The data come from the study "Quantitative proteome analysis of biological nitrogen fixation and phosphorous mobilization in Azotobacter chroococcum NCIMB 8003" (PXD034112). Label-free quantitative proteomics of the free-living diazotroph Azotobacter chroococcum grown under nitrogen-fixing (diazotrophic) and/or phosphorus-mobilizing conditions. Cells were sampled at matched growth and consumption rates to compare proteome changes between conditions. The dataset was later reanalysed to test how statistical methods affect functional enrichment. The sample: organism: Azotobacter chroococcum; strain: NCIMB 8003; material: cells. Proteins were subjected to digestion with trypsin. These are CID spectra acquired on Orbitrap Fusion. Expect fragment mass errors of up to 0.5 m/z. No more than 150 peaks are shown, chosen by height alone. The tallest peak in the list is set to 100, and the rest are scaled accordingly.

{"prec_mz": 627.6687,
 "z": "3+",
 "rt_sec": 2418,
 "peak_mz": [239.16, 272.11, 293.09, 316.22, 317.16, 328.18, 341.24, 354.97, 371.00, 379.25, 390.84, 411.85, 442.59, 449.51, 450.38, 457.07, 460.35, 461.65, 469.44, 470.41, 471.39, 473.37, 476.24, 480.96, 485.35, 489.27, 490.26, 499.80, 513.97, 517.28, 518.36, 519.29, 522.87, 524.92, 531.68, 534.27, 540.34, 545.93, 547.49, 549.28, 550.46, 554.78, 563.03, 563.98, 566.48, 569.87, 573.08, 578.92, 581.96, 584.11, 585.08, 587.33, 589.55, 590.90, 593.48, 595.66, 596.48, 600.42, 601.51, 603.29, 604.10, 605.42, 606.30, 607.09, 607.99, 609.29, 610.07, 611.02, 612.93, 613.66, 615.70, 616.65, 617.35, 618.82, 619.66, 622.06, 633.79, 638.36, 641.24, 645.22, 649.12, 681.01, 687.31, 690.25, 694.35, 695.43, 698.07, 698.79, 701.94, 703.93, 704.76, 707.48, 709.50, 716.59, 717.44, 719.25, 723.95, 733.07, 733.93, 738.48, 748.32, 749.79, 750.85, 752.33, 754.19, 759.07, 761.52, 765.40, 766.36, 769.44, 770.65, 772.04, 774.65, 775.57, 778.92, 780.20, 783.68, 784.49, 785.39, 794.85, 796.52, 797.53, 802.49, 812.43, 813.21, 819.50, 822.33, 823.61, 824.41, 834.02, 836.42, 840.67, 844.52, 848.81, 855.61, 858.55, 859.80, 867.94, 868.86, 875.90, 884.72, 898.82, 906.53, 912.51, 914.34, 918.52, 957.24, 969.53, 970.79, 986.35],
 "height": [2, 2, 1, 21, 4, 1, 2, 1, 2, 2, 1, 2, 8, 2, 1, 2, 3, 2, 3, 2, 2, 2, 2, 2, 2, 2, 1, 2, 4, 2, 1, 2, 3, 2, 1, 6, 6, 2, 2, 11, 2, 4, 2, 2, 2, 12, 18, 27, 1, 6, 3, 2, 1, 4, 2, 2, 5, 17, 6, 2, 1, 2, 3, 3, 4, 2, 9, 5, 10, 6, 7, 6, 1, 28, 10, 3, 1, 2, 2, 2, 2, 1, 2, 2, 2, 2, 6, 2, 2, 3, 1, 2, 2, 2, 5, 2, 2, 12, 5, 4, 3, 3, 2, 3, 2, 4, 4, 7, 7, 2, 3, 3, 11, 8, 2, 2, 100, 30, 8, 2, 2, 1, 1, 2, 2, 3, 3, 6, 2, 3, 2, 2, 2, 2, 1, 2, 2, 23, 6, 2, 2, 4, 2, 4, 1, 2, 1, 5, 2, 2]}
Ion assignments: y3 316.22, y17^3 or b17^3 578.92, b6 694.35, b14^2 733.07, b7 765.40, y15^2 or b15-H2O^2 774.65, b15^2 783.68, y17^2 or b17^2 867.94
Candidate sequences:
1. FADRFGAFGKKPAATPAE, high
PTMs: none | Formula: C87H129N23O24 | Calculated monoisotopic mass: 1879.9581 Da | Matched intensity: 29% | Neutral mass: 1879.984 Da | Order not shown by the fragments: F1-G6, F8-A14, P16-E18